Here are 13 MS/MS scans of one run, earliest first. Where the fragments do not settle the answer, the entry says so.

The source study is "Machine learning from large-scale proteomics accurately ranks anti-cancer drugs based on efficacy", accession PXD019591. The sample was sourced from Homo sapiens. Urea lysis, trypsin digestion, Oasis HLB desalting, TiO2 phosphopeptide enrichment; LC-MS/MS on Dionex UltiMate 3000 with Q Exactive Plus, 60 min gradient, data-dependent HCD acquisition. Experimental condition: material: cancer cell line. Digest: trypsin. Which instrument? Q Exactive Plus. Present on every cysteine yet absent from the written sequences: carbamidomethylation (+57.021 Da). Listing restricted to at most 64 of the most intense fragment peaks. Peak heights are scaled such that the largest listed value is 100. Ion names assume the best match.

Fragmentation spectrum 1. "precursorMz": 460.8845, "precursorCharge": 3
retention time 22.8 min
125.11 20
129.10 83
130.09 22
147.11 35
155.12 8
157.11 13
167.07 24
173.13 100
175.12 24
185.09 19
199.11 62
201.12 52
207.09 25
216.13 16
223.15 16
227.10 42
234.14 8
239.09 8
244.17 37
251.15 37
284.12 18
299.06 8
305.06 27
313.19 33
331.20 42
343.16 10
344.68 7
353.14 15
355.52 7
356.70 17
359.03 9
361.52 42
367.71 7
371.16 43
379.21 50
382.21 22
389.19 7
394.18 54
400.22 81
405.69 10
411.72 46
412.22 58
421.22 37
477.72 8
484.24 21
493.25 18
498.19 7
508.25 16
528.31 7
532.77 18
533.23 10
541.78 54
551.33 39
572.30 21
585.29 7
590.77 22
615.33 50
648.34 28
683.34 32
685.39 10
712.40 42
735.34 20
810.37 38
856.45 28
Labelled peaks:
129.10,y1-H2O
130.09,y1-NH3
147.11,y1
173.13,a2
201.12,b2
216.13,y2-H2O
234.14,y2
284.12,int PEG
313.19,y3-H2O
331.20,y3
356.70,y7-H3PO4 2+
371.16,int SPEG
394.18,y11 3+
400.22,y4-H3PO4
405.69,y7 2+
477.72,y9 2+
484.24,b5
493.25,y10-H3PO4 2+
498.19,y4
528.31,y5-H3PO4
533.23,y10-H2O 2+
541.78,y11-H3PO4 2+
585.29,y12-H3PO4 2+
590.77,y11 2+
712.40,y7-H3PO4
810.37,y7
856.45,y9-H3PO4
Suggested sequence: LSPEGSPSKS[+79.9663]PSK
Confidence: near certain, 98%
Also possible: none close
Modifications: phosphorylation on S10; Protein match: Gamma-adducin (ADD3, Q9UEY8); Observed mass: 1379.632 Da; Termini: one end was not made by the enzyme

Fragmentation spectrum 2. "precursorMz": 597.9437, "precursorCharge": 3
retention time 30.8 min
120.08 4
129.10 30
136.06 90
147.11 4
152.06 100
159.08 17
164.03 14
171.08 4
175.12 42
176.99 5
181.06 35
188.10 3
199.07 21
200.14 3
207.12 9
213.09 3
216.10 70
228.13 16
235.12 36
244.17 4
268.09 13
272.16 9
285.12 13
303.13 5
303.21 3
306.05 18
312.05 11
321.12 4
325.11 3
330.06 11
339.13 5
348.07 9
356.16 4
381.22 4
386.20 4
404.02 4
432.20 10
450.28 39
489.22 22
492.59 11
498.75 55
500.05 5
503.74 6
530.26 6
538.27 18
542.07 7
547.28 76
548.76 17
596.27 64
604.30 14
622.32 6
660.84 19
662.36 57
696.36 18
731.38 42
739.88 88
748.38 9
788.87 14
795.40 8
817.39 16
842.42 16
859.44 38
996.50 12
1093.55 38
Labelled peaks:
120.08,imm. F
159.08,int SA
175.12,y1
188.10,a2
199.07,b2-NH3
200.14,int LN-CO
207.12,int PH-CO
213.09,int PD
216.10,b2
228.13,int LN
235.12,int PH
272.16,int SAL
285.12,b3-H2O
303.13,b3
303.21,y2
356.16,b4-H2O
386.20,int SALN
450.28,y3
498.75,y8-H3PO4 2+
547.28,y9-H3PO4 2+
596.27,y9 2+
604.30,y10-H3PO4 2+
660.84,y11-H3PO4 2+
662.36,y5
696.36,y12-H3PO4 2+
731.38,y6-H3PO4
739.88,y13-H3PO4 2+
788.87,y13 2+
817.39,b8-H2O
859.44,y7-H3PO4
996.50,y8-H3PO4
1093.55,y9-H3PO4
Suggested sequence: SQSALNPHQS[+79.9663]PDFKR
Confidence: near certain, 99%
Also possible: none close
Modifications: phosphorylation on S10; Protein match: Mitogen-activated protein kinase kinase kinase 20 (MAP3K20, Q9NYL2); Observed mass: 1790.809 Da; Termini: one end was not made by the enzyme

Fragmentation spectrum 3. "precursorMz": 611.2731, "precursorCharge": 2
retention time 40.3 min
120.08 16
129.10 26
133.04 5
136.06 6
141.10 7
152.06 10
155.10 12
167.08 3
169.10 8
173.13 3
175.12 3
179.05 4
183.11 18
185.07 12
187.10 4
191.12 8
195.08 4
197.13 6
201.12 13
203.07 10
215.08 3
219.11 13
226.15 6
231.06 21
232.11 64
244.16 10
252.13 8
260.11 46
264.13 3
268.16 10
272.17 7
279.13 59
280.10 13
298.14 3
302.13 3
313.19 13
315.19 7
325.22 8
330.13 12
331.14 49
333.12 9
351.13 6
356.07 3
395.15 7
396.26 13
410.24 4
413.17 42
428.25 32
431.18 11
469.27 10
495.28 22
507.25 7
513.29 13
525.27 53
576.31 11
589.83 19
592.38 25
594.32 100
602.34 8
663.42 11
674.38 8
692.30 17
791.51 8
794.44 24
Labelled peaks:
129.10,y1-H2O
203.07,a2
231.06,b2
302.13,a3
313.19,y3-H2O
330.13,b3
410.24,y4-H2O
413.17,b4-H2O
428.25,y4
431.18,b4
594.32,y6-H3PO4
692.30,y6
794.44,y8-H3PO4
Suggested sequence: DDVTVPS[+79.9663]PPSK
Confidence: very likely, 95%
Also possible: none close
Modifications: phosphorylation on S7; Protein match: RNA N(6)-adenosine-methyltransferase METTL16 (METTL16, Q86W50); Observed mass: 1220.532 Da; Termini: one end was not made by the enzyme

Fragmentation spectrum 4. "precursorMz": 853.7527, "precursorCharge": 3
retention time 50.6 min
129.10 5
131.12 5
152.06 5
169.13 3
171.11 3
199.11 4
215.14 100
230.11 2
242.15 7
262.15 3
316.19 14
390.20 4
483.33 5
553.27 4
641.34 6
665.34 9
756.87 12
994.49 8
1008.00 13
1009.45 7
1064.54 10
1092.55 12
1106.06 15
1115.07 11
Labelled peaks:
171.11,int LG
199.11,int TP
215.14,y2
230.11,int QT
242.15,int LQ
316.19,y3
483.33,b4
1009.45,b19 2+
Suggested sequence: KLQLGTSQEGQGQTAS[+79.9663]HGELLTPV
Confidence: long shot, 25%
Also possible: KLQLGTS[+79.9663]QEGQGQTASHGELLTPV (long shot, 15%); KLQLGTSQEGQGQT[+79.9663]ASHGELLTPV (long shot, 10%); KLQLGT[+79.9663]SQEGQGQTASHGELLTPV (long shot, 10%)
Positional isomers that this scan does not fully resolve.
Observed mass: 2558.236 Da

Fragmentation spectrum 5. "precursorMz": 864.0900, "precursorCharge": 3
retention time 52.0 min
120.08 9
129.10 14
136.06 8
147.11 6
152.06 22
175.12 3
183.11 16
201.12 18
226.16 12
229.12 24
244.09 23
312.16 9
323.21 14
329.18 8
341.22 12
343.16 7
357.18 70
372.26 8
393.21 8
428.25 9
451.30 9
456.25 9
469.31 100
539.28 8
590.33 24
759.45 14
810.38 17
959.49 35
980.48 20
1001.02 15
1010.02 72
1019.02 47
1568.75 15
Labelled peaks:
120.08,imm. F
129.10,y1-H2O
147.11,y1
201.12,a2
226.16,int PK
229.12,b2
244.09,int DQ
323.21,int PPK
329.18,a3
343.16,int DQV
357.18,b3
372.26,y3
428.25,a4
451.30,y4-H2O
456.25,b4
469.31,y4
539.28,b5-H2O
810.38,y7
980.48,y9
1019.02,y20-H3PO4 2+
Suggested sequence: LDQVTGFLGEHGQLDGLSSS[+79.9663]PPKK
Confidence: likely, 75%
Also possible: LDQVTGFLGEHGQLDGLSS[+79.9663]SPPKK (long shot, 5%); LDQVTGFLGEHGQLDGLS[+79.9663]SSPPKK (long shot, 5%)
Positional isomers that this scan does not fully resolve.
Protein match: UBX domain-containing protein 7 (UBXN7, O94888); Observed mass: 2589.248 Da

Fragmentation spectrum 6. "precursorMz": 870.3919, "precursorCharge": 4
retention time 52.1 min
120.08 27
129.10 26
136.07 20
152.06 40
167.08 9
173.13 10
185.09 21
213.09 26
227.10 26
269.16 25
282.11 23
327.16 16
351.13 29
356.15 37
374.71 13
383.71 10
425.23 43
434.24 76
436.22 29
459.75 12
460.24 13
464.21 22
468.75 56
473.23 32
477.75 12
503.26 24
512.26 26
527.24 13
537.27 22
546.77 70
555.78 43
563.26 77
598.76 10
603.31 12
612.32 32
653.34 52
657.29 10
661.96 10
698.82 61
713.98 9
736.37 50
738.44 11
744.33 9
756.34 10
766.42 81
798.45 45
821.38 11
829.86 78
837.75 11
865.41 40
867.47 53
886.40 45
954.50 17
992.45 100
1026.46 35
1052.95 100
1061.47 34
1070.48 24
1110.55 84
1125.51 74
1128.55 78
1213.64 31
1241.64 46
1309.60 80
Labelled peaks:
120.08,imm. F
167.08,int PS-H2O
185.09,int PS
213.09,int PD
227.10,int PE
269.16,y2
356.15,int PEE
374.71,b7-H2O 2+
383.71,b7 2+
425.23,b8-H2O 2+
434.24,b8 2+
468.75,b9-H2O 2+
477.75,b9 2+
512.26,b10-H2O 2+
527.24,y4
555.78,b11-H2O 2+
563.26,y9 2+
612.32,b12-H2O 2+
653.34,b6
661.96,y17 3+
698.82,y12 2+
756.34,y13 2+
766.42,b7
829.86,y14 2+
867.47,b8
886.40,y15 2+
954.50,b9
992.45,y17 2+
1070.48,y19-H3PO4 2+
1110.55,b11-H2O
1125.51,y9
1128.55,b11
1241.64,b12
1309.60,y11
Suggested sequence: RPPSQSLTSSSLSS[+79.9663]PDIFDSPSPEEDKEEHI
Confidence: likely, 80%
Also possible: RPPSQSLTSS[+79.9663]SLSSPDIFDSPSPEEDKEEHI (long shot, 10%); RPPSQSLTSSSLS[+79.9663]SPDIFDSPSPEEDKEEHI (long shot, 5%)
Positional isomers that this scan does not fully resolve.
Protein match: SH3 domain-containing kinase-binding protein 1 (SH3KBP1, Q96B97); Observed mass: 3477.538 Da

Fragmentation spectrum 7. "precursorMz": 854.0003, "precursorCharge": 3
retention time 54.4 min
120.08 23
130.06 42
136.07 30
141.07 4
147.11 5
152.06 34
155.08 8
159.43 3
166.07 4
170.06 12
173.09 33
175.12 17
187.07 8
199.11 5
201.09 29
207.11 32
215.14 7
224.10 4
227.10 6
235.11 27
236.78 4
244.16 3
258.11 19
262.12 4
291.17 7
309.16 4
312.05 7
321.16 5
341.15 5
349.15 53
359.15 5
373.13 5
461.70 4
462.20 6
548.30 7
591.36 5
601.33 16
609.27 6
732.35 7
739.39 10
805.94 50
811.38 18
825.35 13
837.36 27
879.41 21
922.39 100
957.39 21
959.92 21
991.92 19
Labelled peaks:
120.08,imm. F
175.12,y1
207.11,a2
235.11,b2
321.16,a3
349.15,b3
461.70,y8 2+
462.20,y8 2+ isotope
609.27,y5
825.35,y7
922.39,y8
Suggested sequence: SFNMPS[+79.9663]LDKM[+15.9949]DGSMPSEMESSR via the M+1 peak
Confidence: long shot, 20%
Also possible: SFNMPS[+79.9663]LDKMDGSM[+15.9949]PSEMESSR via the M+1 peak (long shot, 20%); SFNM[+15.9949]PSLDKMDGS[+79.9663]MPSEMESSR via the M+1 peak (long shot, 10%)
Positional isomers that this scan does not fully resolve.
Observed mass: 2558.979 Da (M+1 peak)

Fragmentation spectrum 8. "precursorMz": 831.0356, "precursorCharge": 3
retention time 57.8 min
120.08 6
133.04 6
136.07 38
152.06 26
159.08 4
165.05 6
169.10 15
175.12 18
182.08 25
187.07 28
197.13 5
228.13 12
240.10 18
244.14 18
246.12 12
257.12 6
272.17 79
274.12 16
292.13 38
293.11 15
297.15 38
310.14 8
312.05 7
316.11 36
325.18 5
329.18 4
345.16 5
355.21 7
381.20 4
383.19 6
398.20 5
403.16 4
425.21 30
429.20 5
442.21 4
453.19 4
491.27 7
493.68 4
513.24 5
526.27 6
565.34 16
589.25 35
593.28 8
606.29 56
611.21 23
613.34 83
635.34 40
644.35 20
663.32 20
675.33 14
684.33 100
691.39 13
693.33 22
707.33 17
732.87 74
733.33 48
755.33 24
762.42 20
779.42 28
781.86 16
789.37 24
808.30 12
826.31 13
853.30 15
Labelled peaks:
133.04,imm. C(cam)
182.08,y1
244.14,b2
257.12,b5-H3PO4 2+
292.13,y2-H2O
293.11,y2-NH3
310.14,y2
442.21,b4-H3PO4
493.68,b8 2+
513.24,b5-H3PO4
606.29,y5
611.21,b5
707.33,y6
808.30,b7-H2O
826.31,b7
Suggested sequence: RSS[+79.9663]EASQCSGGSGLLNLTPAQQY
Confidence: likely, 70%
Also possible: RS[+79.9663]SEASQCSGGSGLLNLTPAQQY (long shot, 20%)
Positional isomers that this scan does not fully resolve.
Protein match: Zinc finger protein GLI2 (GLI2, P10070); Observed mass: 2490.085 Da

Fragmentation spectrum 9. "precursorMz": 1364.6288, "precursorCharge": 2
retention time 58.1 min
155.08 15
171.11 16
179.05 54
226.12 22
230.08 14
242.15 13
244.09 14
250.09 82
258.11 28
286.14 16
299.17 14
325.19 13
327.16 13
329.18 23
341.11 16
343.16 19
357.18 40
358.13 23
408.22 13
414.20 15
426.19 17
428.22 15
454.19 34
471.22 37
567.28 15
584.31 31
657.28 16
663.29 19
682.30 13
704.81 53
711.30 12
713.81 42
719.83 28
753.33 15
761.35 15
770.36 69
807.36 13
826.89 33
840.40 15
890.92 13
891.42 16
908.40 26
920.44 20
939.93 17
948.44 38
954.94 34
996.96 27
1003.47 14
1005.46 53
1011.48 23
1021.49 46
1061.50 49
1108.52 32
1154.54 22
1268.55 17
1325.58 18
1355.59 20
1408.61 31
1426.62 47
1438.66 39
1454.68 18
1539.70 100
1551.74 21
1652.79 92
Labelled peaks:
155.08,int PG
171.11,a2
179.05,y1
226.12,int PGA
230.08,int DN
242.15,int LQ
244.09,int QD
250.09,y2
258.11,int ADA
286.14,int DAV
299.17,a4
325.19,int PGAV
327.16,b4
343.16,int DNI
357.18,int LQD
358.13,int QDN
408.22,b5-H2O
414.20,int DNIA
471.22,int LQDN
704.81,b14-H2O 2+
713.81,b14 2+
753.33,b8-H2O
761.35,b15-H2O 2+
770.36,b15 2+
826.89,b16 2+
890.92,b17 2+
891.42,b17 2+ isotope
908.40,b9
939.93,b18-NH3 2+
948.44,b18 2+
996.96,b19-NH3 2+
1003.47,b10-H2O
1005.46,b19 2+
1021.49,b10
1108.52,b11
1268.55,b12
1355.59,b13
1408.61,b14-H2O
1426.62,b14
1539.70,b15
1652.79,b16
Suggested sequence: TPGAVNACHLSCSALLQDNIADAVAC
Confidence: near certain, 99%
Also possible: none close
Modifications: only the fixed ones; Protein match: Lysozyme C (LYZ, P61626); Observed mass: 2727.243 Da; Termini: one end was not made by the enzyme

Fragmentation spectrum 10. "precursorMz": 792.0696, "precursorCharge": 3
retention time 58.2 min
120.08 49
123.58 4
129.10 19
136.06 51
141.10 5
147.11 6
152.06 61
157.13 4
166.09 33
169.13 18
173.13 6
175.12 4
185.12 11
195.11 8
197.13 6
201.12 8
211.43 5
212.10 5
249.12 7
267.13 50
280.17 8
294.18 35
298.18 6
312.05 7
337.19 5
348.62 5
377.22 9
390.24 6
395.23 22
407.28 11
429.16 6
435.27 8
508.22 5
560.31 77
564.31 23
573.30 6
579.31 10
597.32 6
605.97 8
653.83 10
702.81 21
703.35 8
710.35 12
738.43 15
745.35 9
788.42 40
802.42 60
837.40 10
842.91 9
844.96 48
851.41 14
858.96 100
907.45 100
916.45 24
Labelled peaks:
120.08,imm. F
157.13,a2
166.09,y1
169.13,int PV-CO
173.13,int SL-CO
195.11,int PP
197.13,int PV
201.12,int SL
249.12,y2-H2O
267.13,y2
280.17,int PSL-H2O
294.18,int PPV
298.18,int PSL
395.23,int PPVT
407.28,a4
435.27,b4
560.31,y5
564.31,b5
653.83,b12-H3PO4 2+
702.81,b12 2+
802.42,b15-H3PO4 2+
851.41,b15 2+
858.96,b16-H3PO4 2+
916.45,b9-H3PO4
Suggested sequence: ALLHEGPES[+79.9663]PHRPSLIPPVTF
Confidence: very likely, 85%
Also possible: none close
Modifications: phosphorylation on S9; Protein match: Phosphatidylinositol 3,4,5-trisphosphate 5-phosphatase 1 (INPP5D, Q92835); Observed mass: 2373.187 Da; Termini: one end was not made by the enzyme

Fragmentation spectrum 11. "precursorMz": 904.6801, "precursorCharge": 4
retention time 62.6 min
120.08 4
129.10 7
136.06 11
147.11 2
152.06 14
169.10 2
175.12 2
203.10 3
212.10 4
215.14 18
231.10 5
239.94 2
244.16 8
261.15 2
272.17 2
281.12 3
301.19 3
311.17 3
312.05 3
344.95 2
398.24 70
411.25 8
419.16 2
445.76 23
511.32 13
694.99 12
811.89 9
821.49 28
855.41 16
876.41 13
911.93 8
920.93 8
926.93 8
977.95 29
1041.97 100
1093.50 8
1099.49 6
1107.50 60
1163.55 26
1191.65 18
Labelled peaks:
129.10,y1-H2O
147.11,y1
203.10,a2
212.10,int PN
231.10,b2
244.16,y2
301.19,y3
311.17,int PNV
398.24,y4
411.25,y8 2+
445.76,y9-H3PO4 2+
511.32,y5
694.99,b19 3+
811.89,b15 2+
821.49,y8
855.41,b16 2+
876.41,b8
911.93,b17-H2O 2+
920.93,b17 2+
977.95,b18 2+
1041.97,b19 2+
1107.50,b20 2+
1191.65,y12-H3PO4
Suggested sequence: TESSSDRIPVHQN[+0.9840]GLSMNQMLMGLS[+79.9663]PNVLPGPK
Confidence: very likely, 85%
Also possible: none close
Modifications: deamidation on N13 and phosphorylation on S25; Protein match: Dachshund homolog 1 (DACH1, Q9UI36); Observed mass: 3614.691 Da

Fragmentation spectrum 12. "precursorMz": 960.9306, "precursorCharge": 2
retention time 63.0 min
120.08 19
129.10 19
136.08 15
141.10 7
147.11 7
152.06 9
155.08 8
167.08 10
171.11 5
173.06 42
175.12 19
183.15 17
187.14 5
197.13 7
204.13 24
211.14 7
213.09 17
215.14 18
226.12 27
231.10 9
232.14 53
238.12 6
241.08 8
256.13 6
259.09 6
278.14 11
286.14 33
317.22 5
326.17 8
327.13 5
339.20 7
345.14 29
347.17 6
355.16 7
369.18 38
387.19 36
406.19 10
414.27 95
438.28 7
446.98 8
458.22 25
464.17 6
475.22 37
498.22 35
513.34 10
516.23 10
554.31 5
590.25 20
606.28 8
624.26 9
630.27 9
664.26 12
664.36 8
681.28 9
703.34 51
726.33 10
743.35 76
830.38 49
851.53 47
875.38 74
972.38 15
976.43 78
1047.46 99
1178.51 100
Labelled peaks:
173.06,b1
175.12,y1
187.14,int IT-CO
197.13,int IT-H2O
213.09,int TE-H2O
215.14,int IT
231.10,int TE
232.14,y2
286.14,b2
327.13,int TEN-H2O
345.14,int TEN
347.17,y3
369.18,b3-H2O
387.19,b3
458.22,int ITEN
475.22,y4
498.22,b4-H2O
516.23,b4
590.25,y5
630.27,b5
703.34,y6
726.33,b6-NH3
743.35,b6
875.38,y8
976.43,y9
1047.46,y10
1178.51,y11
Suggested sequence: [+43.0058]-EITENLMATGDLDQDGR
Confidence: very likely, 90%
Also possible: none close
Modifications: carbamylation on the N-terminus; Protein match: Plastin-2 (LCP1, P13796); Observed mass: 1919.847 Da

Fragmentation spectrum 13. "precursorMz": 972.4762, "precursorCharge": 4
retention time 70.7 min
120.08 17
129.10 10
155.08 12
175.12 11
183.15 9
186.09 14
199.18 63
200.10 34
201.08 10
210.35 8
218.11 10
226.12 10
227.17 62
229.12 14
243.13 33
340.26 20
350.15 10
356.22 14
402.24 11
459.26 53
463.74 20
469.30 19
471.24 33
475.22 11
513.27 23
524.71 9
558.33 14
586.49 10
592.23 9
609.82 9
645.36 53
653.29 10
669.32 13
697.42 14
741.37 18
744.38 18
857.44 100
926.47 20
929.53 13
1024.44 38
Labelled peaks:
120.08,imm. F
175.12,y1
186.09,int NA
199.18,a2
200.10,int QA
227.17,b2
229.12,int LD
243.13,int LE
340.26,b3
356.22,int ILE
402.24,y4
459.26,y5
463.74,y10-H3PO4 2+
469.30,b4
471.24,int LELD
475.22,int PTFE
513.27,y11-H3PO4 2+
558.33,y6
645.36,y7
697.42,b6
857.44,y9
926.47,y10-H3PO4
1024.44,y10
Suggested sequence: LILELDPTFEPIPTHM[+15.9949]NALGSQANGSVS[+79.9663]PDSVGGGLR via the M+1 peak
Confidence: very likely, 85%
Also possible: none close
Modifications: oxidation on M16 and phosphorylation on S28; Protein match: Tensin-3 (TNS3, Q68CZ2); Observed mass: 3885.876 Da (M+1 peak)